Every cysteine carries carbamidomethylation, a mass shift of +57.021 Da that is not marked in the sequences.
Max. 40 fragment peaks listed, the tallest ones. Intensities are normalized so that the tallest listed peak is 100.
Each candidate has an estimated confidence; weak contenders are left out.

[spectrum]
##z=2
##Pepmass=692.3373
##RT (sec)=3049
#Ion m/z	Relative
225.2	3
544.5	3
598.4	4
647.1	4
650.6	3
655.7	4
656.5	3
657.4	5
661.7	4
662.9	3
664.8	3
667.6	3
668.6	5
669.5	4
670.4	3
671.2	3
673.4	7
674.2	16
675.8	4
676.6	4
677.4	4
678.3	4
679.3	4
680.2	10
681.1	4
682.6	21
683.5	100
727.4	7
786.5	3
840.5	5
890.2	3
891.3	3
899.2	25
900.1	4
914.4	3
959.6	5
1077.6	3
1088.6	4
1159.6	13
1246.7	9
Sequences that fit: {"HSAELIEQYCK[+6.0201]": "about even, 45%"}
Fragment matches: 225.2 b2; 683.5 precursor-H2O++; 959.6 y7; 1088.6 y8; 1159.6 y9; 1246.7 y10

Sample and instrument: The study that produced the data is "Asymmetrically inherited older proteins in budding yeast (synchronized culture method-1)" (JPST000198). Source organism: Saccharomyces cerevisiae. Recorded for this sample: material: mother cells; treatment: alpha-factor synchronization; time: one cell cycle after G1 release; fraction: fraction 7. For digestion, trypsin was used. Recorded on LTQ Orbitrap. Fragments were measured at unit resolution, so match them within 0.5 m/z.